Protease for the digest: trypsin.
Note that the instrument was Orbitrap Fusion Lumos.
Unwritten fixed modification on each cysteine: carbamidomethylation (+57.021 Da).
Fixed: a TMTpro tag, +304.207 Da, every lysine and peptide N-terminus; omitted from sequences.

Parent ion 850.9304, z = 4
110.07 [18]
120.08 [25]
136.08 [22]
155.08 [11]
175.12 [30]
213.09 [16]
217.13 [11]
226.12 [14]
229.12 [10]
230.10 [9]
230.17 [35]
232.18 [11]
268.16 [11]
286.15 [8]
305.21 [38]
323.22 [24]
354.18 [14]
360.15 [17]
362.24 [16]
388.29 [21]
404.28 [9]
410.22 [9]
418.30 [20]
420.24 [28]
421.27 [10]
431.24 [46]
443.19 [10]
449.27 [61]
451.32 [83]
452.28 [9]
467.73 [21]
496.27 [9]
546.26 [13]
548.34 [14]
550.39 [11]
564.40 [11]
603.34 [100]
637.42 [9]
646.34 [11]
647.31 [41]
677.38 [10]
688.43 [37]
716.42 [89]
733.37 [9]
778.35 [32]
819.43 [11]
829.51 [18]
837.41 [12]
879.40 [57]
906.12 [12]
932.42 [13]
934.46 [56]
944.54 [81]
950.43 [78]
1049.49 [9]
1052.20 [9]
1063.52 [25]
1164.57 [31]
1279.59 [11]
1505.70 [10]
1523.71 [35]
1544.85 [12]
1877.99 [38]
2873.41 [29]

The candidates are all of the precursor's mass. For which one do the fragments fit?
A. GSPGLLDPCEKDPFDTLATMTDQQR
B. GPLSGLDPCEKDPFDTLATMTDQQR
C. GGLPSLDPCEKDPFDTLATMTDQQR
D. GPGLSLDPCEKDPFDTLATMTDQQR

A - GSPGLLDPCEKDPFDTLATMTDQQR. Totals of matched b and y ions: 18 for A, 16 for B, 16 for C and 16 for D.

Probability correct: 99%
Peak labels: imm(F) (120.08), int PG (155.08), y1 (175.12), int DP (213.09), int LD (229.12), int PGL (268.16), y2-NH3 (286.15), whole tag (305.21), int DPF (360.15), b1 (362.24), a2 (421.27), y3 (431.24), b2 (449.27), int PGLLD (496.27), y4 (546.26), int KD (548.34), b4 (603.34), y5 (647.31), int EKD (677.38), a5 (688.43), b5 (716.42), y6 (778.35), int PCEK (819.43), b6 (829.51), int CEKD (837.41), y7 (879.40), y8-H2O (932.42), int PCEKD (934.46), b7 (944.54), y8 (950.43), y9 (1063.52), y10 (1164.57), y11 (1279.59), y13-H2O (1505.70), y13 (1523.71), b12 (1877.99)